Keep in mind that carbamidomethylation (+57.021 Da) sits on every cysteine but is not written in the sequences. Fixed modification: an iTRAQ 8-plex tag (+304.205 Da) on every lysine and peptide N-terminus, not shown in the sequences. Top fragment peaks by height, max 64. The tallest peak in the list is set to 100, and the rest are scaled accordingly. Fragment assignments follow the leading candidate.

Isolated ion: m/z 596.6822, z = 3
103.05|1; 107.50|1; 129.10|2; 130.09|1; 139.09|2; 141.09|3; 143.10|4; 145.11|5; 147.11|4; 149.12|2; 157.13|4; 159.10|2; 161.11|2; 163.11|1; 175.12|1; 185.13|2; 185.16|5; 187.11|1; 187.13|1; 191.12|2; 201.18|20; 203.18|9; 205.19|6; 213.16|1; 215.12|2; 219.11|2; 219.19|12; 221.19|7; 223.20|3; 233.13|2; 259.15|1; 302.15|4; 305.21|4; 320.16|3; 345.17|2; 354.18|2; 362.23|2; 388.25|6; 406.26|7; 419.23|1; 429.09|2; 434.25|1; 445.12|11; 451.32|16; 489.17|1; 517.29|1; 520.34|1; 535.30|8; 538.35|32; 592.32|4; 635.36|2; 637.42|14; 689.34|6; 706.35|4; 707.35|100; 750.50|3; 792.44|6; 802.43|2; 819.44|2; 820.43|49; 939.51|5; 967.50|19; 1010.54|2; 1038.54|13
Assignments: {"451.32": "y1", "538.35": "y2", "637.42": "y3", "750.50": "y4", "406.26": "b1", "535.30": "b2", "592.32": "b3", "707.35": "b4", "820.43": "b5", "967.50": "b6", "1038.54": "b7", "520.34": "y2-H2O", "517.29": "b2-H2O", "689.34": "b4-H2O", "802.43": "b5-H2O", "792.44": "a5", "939.51": "a6", "1010.54": "a7", "157.13": "int(AI-CO)", "185.13": "int(AI)", "185.16": "int(IV-CO)", "187.11": "int(VS)", "191.12": "int(FA-CO)", "213.16": "int(IV)", "219.11": "int(FA)", "305.21": "tag ion"}
Rank 1: TEGDIFAIVSK (prob. 99%)
Mods: only the fixed ones; Theoretical neutral mass: 1787.0290 Da; Precursor error: -2.4 ppm; Share of listed intensity explained: 69%; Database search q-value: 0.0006

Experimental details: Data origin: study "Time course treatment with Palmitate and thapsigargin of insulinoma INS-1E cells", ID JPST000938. Organism: Rattus rattus. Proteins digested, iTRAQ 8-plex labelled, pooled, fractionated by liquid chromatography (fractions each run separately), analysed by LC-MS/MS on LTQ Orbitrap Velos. Sample details: material: INS-1E insulinoma cells; strain: INS-1E. The enzyme used for digestion was trypsin. The measurements used LTQ Orbitrap Velos as the mass spectrometer and HCD for fragmentation.